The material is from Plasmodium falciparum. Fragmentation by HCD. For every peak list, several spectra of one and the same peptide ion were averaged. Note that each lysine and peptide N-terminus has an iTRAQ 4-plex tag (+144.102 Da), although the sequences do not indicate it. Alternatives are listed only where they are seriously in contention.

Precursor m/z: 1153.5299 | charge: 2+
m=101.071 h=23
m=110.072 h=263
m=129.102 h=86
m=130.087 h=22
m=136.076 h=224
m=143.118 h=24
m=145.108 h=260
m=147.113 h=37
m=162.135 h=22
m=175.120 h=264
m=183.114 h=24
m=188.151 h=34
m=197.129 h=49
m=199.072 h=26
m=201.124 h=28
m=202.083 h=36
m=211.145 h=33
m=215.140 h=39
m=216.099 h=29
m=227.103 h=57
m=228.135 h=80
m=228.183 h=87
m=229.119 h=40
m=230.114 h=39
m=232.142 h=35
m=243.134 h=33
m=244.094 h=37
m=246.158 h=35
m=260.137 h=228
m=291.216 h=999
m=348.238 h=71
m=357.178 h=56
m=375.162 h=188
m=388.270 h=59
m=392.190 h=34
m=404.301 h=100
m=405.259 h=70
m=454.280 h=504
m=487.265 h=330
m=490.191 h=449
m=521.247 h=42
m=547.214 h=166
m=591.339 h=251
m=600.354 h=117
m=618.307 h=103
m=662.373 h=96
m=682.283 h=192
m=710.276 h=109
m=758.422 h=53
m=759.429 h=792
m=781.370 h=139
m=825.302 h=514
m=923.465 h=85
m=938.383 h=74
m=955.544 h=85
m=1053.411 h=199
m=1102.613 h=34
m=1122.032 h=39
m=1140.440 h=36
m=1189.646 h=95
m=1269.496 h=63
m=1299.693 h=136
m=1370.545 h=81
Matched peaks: y1 +K 291.216 | y2 +Y 454.280 | y3 +H 591.339 | y4 +A 662.373 | y5 +P 759.429 | b1 +D 260.137 | b2 +D 375.162 | b3 +D 490.191 | b4 +G 547.214 | b5 +Y 710.276 | b6 +D 825.302 | b7 +L 938.383 | b8 +D 1053.411 | b9 +S 1140.440 | y7-CH4SO 955.544 | y8-CH4SO 1102.613 | y9-CH4SO 1189.646 | b10-H2O 1269.496 | b11-CH4SO 1370.545 | a1 232.142 | a5 682.283 | int DL-CO 201.124 | int IP 211.145 | int DL 229.119 | imm. H 110.072 | imm. Y 136.076 | tag ion 145.108
Suggested sequence: DDDGYDLDSFM[+15.9949]IPAHYK, high, 99%
Mods: oxidation on M11
Molecular formula: C97[13C]6H148N22[15N]2O34S
Theoretical neutral mass: 2305.0452 Da
Share of listed intensity explained: 71%
Order taken from the database: F10-I12